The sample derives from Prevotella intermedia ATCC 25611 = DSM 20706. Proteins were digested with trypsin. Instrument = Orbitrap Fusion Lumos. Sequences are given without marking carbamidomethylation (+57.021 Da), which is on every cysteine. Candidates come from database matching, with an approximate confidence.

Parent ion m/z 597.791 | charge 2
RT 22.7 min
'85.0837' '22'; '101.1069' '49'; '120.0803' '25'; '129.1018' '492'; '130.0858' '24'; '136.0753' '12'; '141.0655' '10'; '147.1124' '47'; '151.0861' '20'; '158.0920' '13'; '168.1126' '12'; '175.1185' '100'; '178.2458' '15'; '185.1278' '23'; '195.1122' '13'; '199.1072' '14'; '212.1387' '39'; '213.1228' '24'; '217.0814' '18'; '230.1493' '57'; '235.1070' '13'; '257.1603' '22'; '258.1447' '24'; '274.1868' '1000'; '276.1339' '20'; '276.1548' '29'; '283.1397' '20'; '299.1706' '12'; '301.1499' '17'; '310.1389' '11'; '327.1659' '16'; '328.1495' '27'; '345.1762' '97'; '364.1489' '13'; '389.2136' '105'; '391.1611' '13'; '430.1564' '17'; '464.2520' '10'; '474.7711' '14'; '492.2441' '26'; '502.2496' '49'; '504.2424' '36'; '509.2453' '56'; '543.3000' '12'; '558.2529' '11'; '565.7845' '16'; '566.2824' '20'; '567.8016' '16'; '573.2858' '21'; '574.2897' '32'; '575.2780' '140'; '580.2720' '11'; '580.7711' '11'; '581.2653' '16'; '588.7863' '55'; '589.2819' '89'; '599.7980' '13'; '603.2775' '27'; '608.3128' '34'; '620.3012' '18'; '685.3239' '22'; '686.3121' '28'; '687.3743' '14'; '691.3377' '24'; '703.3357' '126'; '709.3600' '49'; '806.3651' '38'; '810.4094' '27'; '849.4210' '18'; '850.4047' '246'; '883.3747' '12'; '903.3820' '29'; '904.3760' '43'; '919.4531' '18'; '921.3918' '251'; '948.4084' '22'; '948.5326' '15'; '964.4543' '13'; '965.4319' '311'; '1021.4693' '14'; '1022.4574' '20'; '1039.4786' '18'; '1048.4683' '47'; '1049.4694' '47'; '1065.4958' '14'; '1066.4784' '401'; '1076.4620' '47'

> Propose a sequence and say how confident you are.
KTDFQAN(deam)DVR (99%)

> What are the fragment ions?
101.1069 is a1, 120.0803 is F immonium, 158.0920 is y1-NH3, 175.1185 is y1, 212.1387 is b2-H2O, 213.1228 is b2-NH3, 217.0814 is int. TD, 230.1493 is b2, 257.1603 is y2-NH3, 274.1868 is y2, 276.1339 is int. FQ, 327.1659 is b3-H2O, 328.1495 is b3-NH3, 345.1762 is b3, 364.1489 is int. TDF, 389.2136 is y3, 391.1611 is int. DFQ, 430.1564 is int. QAN(deam)D, 464.2520 is a4, 492.2441 is b4, 504.2424 is y4, 558.2529 is y5-NH3, 575.2780 is y5, 588.7863 is precursor-H2O++, 589.2819 is precursor-NH3++, 603.2775 is b5-NH3, 620.3012 is b5, 685.3239 is y6-H2O, 686.3121 is y6-NH3, 691.3377 is b6, 703.3357 is y6, 806.3651 is b7, 850.4047 is y7, 903.3820 is b8-H2O, 921.3918 is b8, 948.4084 is y8-NH3, 965.4319 is y8, 1048.4683 is y9-H2O, 1049.4694 is y9-H2O isotope, 1066.4784 is y9

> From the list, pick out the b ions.
b2, b3, b4, b5, b6, b7 and b8.

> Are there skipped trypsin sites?
1, after K1.

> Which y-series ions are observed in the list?
y1, y2, y3, y4, y5, y6, y7, y8 and y9.